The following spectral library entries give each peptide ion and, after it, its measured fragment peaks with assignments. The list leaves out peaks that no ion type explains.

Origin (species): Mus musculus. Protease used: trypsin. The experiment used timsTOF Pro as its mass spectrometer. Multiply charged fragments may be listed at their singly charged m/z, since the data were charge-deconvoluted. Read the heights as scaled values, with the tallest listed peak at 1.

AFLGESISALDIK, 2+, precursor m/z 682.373
[1032.559] 1.00 = y_10
[846.495] 0.97 = y_8
[646.377] 0.78 = y_6
[975.541] 0.24 = y_9
[759.456] 0.19 = y_7
[1145.639] 0.19 = y_11
[375.220] 0.15 = y_3
[673.371] 0.12 = p-H2O²⁺
[605.292] 0.11 = b_6
[447.227] 0.09 = int. FLGE
[673.858] 0.08 = p-NH3²⁺
Estimated confidence: 99%